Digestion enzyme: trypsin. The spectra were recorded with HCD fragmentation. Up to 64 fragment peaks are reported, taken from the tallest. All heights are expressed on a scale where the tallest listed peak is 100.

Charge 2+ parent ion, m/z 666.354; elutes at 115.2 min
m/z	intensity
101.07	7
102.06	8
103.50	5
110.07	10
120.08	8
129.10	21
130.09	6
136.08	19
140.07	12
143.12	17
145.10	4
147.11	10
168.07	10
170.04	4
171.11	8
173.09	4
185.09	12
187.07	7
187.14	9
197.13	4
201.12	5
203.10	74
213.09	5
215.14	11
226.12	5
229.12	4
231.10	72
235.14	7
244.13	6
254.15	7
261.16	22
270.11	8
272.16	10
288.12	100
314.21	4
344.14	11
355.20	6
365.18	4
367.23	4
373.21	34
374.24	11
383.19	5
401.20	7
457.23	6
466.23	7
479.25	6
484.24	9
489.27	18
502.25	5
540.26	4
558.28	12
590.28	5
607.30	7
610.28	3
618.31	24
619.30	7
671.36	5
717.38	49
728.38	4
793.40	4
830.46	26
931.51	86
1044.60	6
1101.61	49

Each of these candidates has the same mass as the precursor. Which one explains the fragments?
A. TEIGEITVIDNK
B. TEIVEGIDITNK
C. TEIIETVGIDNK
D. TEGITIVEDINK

Result: D, TEGITIVEDINK.

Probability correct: 99%
Interpreted peaks: E immonium = 102.06, y1-H2O+ = 129.10, y1-NH3+ = 130.09, internal-GI-CO = 143.12, y1+ = 147.11, internal-GI = 171.11, internal-EG = 187.07, internal-IT-CO = 187.14, internal-IT-H2O = 197.13, internal-VE-CO = 201.12, a2+ = 203.10, b2-H2O+ = 213.09, internal-IT = 215.14, internal-VE = 229.12, b2+ = 231.10, y2-NH3+ = 244.13, internal-GIT-H2O = 254.15, y2+ = 261.16, b3-H2O+ = 270.11, internal-GIT = 272.16, b3+ = 288.12, internal-TIV = 314.21, internal-VED = 344.14, a4+ = 373.21, y3+ = 374.24, b4-H2O+ = 383.19, b4+ = 401.20, internal-IVED = 457.23, b5-H2O+ = 484.24, y4+ = 489.27, b5+ = 502.25, y5+ = 618.31, y6+ = 717.38, y7+ = 830.46, y8+ = 931.51, y9+ = 1044.60, y10+ = 1101.61